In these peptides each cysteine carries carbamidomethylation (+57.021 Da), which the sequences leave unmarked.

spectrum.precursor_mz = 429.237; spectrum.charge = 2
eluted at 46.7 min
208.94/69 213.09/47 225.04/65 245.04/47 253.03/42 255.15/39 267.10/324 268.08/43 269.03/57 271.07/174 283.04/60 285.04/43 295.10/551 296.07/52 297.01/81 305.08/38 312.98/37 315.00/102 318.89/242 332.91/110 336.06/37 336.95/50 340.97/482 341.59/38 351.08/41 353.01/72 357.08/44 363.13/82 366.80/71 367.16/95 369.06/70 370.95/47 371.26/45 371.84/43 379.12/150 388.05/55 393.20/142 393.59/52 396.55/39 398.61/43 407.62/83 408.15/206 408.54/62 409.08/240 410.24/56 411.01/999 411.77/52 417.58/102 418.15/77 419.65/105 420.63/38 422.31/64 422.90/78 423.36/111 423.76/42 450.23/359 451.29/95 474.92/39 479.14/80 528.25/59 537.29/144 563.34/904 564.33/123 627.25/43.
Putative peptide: FFIAGFR
Certainty: fairly high, 85%
Alternatives: none close
Chemical formula: C44H60N10O8
Calculated mass: 856.4596 Da
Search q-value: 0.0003
From protein: MAGUK p55 subfamily member 4 (Mpp4, Q6P7F1)
Protein's organism: Mus musculus
Stretches of unproven order: G5-R7
Fragment annotation:
ion	m/z
a(2)	267.10
b(2)	295.10
y(2)-17	305.08
y(3)	379.12
b(3)	408.15
y(4)	450.23
y(4)+i	451.29
b(4)	479.14
y(5)	563.34
y(5)+i	564.33

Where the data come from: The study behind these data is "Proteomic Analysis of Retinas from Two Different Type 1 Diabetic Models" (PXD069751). In terms of species, the sample is from Mus musculus. Sample details: material: retina. The protease used was trypsin. Peptides were fragmented with CID and the spectra were recorded on Orbitrap Eclipse. Fragments were measured at unit resolution, so match them within 0.5 m/z.